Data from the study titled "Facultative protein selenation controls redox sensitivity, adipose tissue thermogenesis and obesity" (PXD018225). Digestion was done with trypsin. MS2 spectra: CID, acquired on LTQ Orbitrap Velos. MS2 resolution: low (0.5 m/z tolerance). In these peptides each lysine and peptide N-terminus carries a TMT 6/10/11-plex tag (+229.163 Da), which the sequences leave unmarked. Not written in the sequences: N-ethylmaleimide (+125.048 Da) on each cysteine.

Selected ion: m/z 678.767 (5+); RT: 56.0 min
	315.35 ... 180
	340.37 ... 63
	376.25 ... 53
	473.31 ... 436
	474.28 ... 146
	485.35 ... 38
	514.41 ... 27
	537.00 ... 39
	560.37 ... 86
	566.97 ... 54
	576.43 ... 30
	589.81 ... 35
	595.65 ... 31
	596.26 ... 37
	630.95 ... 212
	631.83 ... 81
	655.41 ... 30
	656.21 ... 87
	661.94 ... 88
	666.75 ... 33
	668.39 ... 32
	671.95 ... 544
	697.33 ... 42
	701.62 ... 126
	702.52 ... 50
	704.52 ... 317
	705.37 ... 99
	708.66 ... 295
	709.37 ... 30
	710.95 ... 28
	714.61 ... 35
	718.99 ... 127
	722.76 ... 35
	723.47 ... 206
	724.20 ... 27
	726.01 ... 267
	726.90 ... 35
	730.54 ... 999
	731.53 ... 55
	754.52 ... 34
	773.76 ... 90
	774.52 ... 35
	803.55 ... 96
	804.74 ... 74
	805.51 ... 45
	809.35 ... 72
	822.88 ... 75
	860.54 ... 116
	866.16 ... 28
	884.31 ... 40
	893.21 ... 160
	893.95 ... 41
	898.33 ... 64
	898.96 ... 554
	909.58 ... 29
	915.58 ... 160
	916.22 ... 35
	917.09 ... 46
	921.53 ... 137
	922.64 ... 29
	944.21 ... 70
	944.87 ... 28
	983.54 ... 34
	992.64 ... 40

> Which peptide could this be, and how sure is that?
ARGDGPWYQFPTPEKEFIDHSPK, probability 99%

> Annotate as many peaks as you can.
376.25 [y1]; 473.31 [y2]; 560.37 [y3]; 697.33 [y4]; 893.21 [y11^2]; 661.94 [y13^3]; 921.53 [y19^3]; 514.41 [b3]; 315.35 [b4^2]; 630.95 [b9^2]; 704.52 [b10^2]; 803.55 [b12^2]; 730.54 [b15^3]; 773.76 [b16^3]; 898.96 [b19^3]; 668.39 [b5-H2O]; 474.28 [y2 isotope]

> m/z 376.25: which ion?
m/z 376.25 is assigned as y1, that is, the last residue (K), charge 1+.

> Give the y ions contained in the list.
y1, y2, y3, y4, y11, y13 and y19.

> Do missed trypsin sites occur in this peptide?
Total missed: 2 (after R2 and K15).

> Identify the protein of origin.
NADH dehydrogenase [ubiquinone] 1 beta subcomplex subunit 5, mitochondrial (Ndufb5, Q9CQH3), residues 162 to 184.